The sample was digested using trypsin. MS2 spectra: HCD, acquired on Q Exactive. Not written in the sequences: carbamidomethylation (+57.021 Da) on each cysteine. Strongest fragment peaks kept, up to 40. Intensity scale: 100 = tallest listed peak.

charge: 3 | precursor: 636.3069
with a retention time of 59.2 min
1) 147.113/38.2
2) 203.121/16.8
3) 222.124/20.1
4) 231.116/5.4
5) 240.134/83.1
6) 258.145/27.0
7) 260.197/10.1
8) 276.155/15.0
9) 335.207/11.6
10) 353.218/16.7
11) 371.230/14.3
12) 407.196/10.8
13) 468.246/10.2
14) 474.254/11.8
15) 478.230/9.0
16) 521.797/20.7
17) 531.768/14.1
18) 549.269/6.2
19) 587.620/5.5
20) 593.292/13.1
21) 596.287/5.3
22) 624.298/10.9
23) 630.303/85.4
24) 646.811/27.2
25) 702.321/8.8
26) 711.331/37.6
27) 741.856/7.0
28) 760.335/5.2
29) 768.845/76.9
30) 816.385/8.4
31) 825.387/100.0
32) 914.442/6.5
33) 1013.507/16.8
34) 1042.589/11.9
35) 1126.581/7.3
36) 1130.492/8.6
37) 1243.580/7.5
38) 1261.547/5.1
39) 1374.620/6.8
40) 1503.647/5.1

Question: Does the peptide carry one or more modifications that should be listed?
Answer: No, nothing to report.

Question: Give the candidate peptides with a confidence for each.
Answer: {"EKIDETEDRELAAMEK": "very strong, 99%"}

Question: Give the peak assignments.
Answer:
825.387,y14++
630.303,precursor-H2O+++
240.134,b2-H2O+
768.845,y13++
147.113,y1+
711.331,y12++
646.811,y11++
258.145,b2+
353.218,b3-H2O+
276.155,y2+
371.230,b3+
531.768,y9++
593.292,y15+++
474.254,y8++
407.196,y3+
468.246,b4-H2O+
478.230,y4+
702.321,y12-H2O++
816.385,b14++
741.856,b13-H2O++
549.269,y5+
596.287,y10++
760.335,y13-NH3++